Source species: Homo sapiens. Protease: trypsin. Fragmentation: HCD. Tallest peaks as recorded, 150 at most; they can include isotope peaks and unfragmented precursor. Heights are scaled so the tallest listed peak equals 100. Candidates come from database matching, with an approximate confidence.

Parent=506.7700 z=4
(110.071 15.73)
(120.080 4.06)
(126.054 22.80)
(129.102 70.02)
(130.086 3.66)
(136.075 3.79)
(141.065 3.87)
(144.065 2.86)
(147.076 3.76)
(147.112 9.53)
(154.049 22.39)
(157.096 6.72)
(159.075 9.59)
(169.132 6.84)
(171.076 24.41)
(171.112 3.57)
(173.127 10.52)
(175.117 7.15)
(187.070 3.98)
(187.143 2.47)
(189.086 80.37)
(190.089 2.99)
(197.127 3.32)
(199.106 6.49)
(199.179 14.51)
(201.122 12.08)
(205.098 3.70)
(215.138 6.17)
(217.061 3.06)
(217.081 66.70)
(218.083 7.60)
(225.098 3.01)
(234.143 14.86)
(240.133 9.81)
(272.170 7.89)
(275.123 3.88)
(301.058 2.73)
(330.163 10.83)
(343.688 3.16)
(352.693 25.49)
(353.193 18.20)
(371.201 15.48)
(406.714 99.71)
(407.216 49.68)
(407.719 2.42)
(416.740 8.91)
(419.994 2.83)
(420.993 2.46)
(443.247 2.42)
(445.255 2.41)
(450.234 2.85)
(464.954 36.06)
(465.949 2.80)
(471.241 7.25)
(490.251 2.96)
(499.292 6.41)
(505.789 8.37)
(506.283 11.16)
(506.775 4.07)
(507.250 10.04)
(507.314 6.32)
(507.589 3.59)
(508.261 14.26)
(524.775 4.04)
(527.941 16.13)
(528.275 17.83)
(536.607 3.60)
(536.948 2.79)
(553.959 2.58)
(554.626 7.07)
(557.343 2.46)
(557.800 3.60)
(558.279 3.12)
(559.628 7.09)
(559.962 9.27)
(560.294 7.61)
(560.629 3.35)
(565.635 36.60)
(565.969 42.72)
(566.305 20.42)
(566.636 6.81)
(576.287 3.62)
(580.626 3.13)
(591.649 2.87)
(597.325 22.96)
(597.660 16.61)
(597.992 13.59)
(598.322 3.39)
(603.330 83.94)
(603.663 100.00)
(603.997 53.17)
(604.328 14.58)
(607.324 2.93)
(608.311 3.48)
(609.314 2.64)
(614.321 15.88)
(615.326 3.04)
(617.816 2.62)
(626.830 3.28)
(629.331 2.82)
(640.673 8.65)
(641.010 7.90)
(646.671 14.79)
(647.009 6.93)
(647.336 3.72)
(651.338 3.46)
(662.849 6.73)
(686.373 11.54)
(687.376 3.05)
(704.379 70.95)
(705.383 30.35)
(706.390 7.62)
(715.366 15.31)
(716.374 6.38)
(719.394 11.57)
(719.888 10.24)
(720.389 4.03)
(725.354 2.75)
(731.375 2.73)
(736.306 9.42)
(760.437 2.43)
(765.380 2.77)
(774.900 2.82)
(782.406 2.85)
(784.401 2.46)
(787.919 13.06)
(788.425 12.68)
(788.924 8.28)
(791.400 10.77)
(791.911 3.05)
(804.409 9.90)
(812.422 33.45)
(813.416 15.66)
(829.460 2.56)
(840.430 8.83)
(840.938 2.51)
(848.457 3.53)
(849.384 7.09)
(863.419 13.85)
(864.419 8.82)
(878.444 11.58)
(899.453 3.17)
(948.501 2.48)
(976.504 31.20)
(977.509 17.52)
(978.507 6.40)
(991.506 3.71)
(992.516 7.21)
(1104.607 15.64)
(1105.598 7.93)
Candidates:
- SELIERFTSEKPVHHSK: secure, 99%
PTMs: none; Molecular formula: C89H142N26O28; Precursor error: +1.1 ppm; Intensity explained: 50%; Backbone bonds with an ion: 10 of 16; From protein: L-lactate dehydrogenase A-like 6B (LDHAL6B, Q9BYZ2); Residues the ladder does not order: S1-E2, E5-T8, S9-E10, V13-H14
Labelled peaks: y15^3 13C at 603.663 | y15^3 at 603.330 | a2 at 189.086 | y6 at 704.379 | y1-H2O at 129.102 | b2 at 217.081 | y15^3 13C2 at 603.997 | y14^3 13C at 565.969 | y14^3 at 565.635 | b8 at 976.504 | y6 13C at 705.383 | y6^2 at 352.693 | y14^3 13C2 at 566.305 | y3-H2O at 353.193 | y13^3 13C at 528.275 | b8 13C at 977.509 | y13^3 at 527.941 | immonium H at 110.071 | y3 at 371.201 | y2 at 234.143 | y15^3 13C3 at 604.328 | y6-H2O at 686.373 | b3 at 330.163 | y13^2 at 791.400 | y1 at 147.112 | y7^2 at 416.740 | y6 13C2 at 706.390 | b2 13C at 218.083 | int PVHH at 471.241 | y14^3 13C3 at 566.636 | b8 13C2 at 978.507 | immonium F at 120.080 | y9^2 at 524.775 | y1-NH3 at 130.086 | y6-H2O^2 at 343.688 | y6-H2O 13C at 687.376 | a2 13C at 190.089 | y4-H2O at 490.251 | y5 at 607.324 | y13-H2O^2 at 782.406 | b4 at 443.247